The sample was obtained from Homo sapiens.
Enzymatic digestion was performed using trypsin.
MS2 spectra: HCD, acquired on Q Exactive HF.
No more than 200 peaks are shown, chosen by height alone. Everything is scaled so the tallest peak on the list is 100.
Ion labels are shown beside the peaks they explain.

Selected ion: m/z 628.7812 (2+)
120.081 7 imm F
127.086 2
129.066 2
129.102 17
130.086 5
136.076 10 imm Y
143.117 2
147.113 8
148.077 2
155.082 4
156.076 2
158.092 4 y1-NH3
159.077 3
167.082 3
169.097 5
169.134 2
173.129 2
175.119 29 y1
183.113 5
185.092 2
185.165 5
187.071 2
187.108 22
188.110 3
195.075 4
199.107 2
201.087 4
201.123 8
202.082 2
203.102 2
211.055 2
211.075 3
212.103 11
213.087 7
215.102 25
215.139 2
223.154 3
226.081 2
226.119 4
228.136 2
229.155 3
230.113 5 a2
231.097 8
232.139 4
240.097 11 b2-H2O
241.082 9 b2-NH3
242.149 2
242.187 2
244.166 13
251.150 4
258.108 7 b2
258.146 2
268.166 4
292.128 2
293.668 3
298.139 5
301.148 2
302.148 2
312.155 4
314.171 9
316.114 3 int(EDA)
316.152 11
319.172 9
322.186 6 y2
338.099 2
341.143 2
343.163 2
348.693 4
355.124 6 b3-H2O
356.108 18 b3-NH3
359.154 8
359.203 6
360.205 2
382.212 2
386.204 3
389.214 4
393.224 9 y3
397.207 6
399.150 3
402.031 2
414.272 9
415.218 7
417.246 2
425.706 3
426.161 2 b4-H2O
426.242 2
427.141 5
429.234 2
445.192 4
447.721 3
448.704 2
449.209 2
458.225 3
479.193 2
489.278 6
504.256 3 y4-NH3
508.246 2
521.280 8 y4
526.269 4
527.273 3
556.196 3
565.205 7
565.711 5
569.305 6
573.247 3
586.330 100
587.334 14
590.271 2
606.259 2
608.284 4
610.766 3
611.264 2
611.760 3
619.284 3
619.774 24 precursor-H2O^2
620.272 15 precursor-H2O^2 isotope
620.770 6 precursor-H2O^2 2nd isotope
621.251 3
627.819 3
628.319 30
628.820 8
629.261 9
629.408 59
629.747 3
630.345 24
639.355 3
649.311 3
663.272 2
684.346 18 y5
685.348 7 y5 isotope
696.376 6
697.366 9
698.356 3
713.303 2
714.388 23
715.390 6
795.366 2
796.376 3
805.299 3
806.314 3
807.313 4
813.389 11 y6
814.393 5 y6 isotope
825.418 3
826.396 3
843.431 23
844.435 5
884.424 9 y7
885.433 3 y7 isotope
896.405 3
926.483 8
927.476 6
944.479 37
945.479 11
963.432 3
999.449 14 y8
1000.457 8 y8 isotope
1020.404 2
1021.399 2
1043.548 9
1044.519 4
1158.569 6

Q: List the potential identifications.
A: QEDAEYQAFR
Match probability: 0.99
Likely also present: VDVTEQPGLSGR [z=2] - 215.102 = b2 | 232.139 = y2 | 314.171 = b3 | 319.172 = y3 | 415.218 = b4 | 489.278 = y5 | 586.330 = y6 | 714.388 = y7 | 826.396 = b8 | 843.431 = y8 | 944.479 = y9 | 1043.548 = y10 | 1158.569 = y11